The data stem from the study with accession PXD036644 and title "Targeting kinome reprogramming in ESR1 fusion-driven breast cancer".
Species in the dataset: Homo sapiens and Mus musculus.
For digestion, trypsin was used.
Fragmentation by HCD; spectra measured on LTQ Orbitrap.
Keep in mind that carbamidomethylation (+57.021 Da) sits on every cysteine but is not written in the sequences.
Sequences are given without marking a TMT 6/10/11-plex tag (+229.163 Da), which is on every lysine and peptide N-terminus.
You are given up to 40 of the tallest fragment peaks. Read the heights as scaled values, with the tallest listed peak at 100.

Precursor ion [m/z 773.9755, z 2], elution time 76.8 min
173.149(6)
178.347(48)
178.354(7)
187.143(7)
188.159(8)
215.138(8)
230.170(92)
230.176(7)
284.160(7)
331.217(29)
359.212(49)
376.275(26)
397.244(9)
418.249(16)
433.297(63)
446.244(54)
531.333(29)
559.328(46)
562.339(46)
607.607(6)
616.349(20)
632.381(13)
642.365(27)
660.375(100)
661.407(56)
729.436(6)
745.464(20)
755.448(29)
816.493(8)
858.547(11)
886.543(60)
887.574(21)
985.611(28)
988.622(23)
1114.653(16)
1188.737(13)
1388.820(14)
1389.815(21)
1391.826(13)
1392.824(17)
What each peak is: 660.375 [b4], 230.170 [intact tag], 433.297 [y2], 886.543 [b6], 661.407 [y4], 446.244 [b2], 359.212 [b1], 562.339 [y3], 559.328 [b3], 331.217 [a1], 531.333 [a3], 755.448 [b5-H2O], 985.611 [b7], 642.365 [b4-H2O], 376.275 [y1], 988.622 [y7], 887.574 [y6], 1114.653 [b8], 418.249 [a2], 632.381 [a4], 1188.737 [y9], 858.547 [a6], 215.138 [LT internal], 187.143 [LT-CO internal]
Assignment: ESLTLIVEGK
Reliability: 99%
Modified residues: only the fixed ones
Molecular formula: C64[13C]8H125N13[15N]2O21
Mass error: -1.2 ppm
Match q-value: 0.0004
Measured neutral mass: 1545.936 Da
Residues whose order the peaks leave open: none